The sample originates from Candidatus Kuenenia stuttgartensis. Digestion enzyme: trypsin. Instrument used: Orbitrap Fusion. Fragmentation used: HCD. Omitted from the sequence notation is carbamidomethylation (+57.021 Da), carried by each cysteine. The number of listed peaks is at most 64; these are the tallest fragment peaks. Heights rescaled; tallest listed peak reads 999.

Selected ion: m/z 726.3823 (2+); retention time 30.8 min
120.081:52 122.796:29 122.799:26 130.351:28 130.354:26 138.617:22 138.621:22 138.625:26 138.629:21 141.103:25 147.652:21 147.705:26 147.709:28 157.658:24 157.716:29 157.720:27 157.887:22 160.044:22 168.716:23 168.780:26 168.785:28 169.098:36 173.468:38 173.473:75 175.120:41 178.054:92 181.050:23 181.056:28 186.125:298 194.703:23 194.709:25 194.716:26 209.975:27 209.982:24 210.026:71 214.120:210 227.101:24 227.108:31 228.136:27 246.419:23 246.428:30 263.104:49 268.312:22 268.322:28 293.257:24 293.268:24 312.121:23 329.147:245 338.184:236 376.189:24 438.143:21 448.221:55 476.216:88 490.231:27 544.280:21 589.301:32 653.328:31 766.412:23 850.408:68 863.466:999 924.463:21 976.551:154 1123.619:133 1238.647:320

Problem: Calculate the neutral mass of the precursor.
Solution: 1450.750 Da, where the mass equals 2 times (m/z − 1.00728).

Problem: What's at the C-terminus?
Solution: R (arginine).

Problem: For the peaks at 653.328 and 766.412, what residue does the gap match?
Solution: They sit 113.084 apart, and that matches leucine or isoleucine (L/I) (residue mass 113.084).

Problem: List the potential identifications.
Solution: NVDFLPLTVDYR
Estimated probability: 0.99

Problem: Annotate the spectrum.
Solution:
- 120.081: imm(F)
- 175.120: y1
- 186.125: a2
- 214.120: b2
- 263.104: int(DF)
- 312.121: b3-NH3
- 329.147: b3
- 338.184: y2
- 376.189: int(DFL)
- 448.221: a4
- 476.216: b4
- 589.301: b5
- 653.328: y5
- 766.412: y6
- 863.466: y7
- 976.551: y8
- 1123.619: y9
- 1238.647: y10

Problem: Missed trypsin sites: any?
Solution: It has none.

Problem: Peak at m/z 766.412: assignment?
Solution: The ion at m/z 766.412 is y6, corresponding to the last 6 residues (LTVDYR), charge 1+.